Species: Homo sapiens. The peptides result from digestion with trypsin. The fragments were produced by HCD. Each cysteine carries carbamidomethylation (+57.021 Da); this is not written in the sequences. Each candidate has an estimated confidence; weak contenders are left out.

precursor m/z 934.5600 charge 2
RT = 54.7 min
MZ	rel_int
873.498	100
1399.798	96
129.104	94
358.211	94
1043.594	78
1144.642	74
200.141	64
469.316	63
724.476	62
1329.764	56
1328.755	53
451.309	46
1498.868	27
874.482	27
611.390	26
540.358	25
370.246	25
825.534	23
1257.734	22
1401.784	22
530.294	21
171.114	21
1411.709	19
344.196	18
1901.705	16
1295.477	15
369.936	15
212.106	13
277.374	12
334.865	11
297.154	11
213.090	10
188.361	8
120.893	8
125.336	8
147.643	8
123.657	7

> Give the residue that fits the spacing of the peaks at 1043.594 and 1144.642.
The separation is 101.048, consistent with threonine (T) at residue mass 101.048.

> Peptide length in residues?
19 residues in total.

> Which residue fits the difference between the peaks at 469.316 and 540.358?
The gap is 71.042, which matches alanine (A), residue mass 71.037.

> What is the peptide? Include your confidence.
1. VAAKVAALTGLPFVTAPNK (99%)

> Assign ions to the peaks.
358.211 y_3
530.294 y_5
873.498 y_8
1043.594 y_10
1144.642 y_11
1257.734 y_12
1328.755 y_13
1399.798 y_14
1498.868 y_15
171.114 b_2
370.246 b_4
469.316 b_5
540.358 b_6
611.390 b_7
724.476 b_8
825.534 b_9
129.104 y_1-18
451.309 b_5-18
200.141 AK internal
212.106 PN internal
344.196 PFV internal
1329.764 y_13 13C

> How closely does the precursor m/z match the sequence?
Compared with the calculated m/z (934.5538), the error amounts to +6.6 ppm.

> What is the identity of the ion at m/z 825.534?
The ion b_9 accounts for m/z 825.534: the first 9 residues (VAAKVAALT), charge 1+.